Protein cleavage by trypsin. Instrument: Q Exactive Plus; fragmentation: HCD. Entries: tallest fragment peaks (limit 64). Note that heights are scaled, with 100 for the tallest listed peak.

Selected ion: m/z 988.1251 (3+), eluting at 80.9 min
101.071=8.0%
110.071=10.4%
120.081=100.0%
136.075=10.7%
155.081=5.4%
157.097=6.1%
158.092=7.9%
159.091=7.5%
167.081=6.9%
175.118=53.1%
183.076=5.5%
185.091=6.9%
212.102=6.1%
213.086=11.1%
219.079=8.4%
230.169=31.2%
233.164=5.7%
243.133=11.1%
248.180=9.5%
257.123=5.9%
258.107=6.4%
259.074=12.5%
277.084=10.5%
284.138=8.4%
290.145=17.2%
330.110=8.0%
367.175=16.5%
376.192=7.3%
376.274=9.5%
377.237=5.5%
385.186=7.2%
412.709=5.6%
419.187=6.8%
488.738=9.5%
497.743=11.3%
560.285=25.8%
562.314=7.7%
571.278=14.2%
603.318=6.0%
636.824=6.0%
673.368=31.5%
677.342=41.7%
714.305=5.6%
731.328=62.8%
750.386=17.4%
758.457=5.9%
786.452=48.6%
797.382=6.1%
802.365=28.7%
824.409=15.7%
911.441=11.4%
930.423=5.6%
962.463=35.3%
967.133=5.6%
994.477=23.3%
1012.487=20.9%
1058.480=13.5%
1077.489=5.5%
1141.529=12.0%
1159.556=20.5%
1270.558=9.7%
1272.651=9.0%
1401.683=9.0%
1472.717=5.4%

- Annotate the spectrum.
  175.118 = y1, 290.145 = y2, 419.187 = y3, 731.328 = y6, 802.365 = y7, 930.423 = y8, 1058.480 = y10, 377.237 = b1, 562.314 = b3, 677.342 = b4, 824.409 = b5, 911.441 = b6, 1012.487 = b7, 1159.556 = b8, 1272.651 = b9, 1401.683 = b10, 1472.717 = b11, 158.092 = y1-NH3, 714.305 = y6-NH3, 1270.558 = y12-CH4SO, 994.477 = b7-H2O, 157.097 = internal-GV, 167.081 = internal-PS-H2O, 185.091 = internal-PS, 219.079 = internal-M(+15.99)A, 243.133 = internal-LE, 257.123 = internal-AGQ, 258.107 = internal-QE, 259.074 = internal-EM(+15.99)-H2O, 277.084 = internal-EM(+15.99), 101.071 = Q immonium, 120.081 = F immonium, 230.169 = whole tag

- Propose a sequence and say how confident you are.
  {"(+229.16)-FGQDFSTFLEAGVEM(+15.99)AGQAPSQEDR": 0.99}

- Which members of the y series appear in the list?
  y1, y2, y3, y6, y7, y8 and y10.